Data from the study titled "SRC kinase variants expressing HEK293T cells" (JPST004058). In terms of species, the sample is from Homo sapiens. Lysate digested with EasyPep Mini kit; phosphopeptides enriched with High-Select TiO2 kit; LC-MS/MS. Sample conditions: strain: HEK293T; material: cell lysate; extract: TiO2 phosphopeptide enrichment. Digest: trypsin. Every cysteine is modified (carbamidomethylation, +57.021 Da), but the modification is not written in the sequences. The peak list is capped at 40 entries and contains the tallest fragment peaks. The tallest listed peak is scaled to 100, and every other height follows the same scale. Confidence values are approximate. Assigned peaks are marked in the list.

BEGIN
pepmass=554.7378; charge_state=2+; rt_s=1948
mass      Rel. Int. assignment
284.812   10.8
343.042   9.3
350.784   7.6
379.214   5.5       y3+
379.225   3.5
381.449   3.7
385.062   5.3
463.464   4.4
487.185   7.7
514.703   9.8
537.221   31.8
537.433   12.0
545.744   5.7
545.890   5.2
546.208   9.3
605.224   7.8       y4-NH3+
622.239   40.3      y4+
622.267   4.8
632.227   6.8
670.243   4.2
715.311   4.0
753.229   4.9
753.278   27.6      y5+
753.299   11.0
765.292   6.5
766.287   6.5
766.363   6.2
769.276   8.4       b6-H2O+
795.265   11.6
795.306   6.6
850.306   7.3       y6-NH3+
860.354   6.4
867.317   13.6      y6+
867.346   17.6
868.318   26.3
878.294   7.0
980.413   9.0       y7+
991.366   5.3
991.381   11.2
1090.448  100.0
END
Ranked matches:
- QLNMY[+79.9663]GFR | 99%
Mods: phosphorylation on Y5
Monoisotopic mass: 1107.4573 Da
Mass error: +3.4 ppm
Share of listed intensity explained: 24%
Cleavages seen: 5 of 7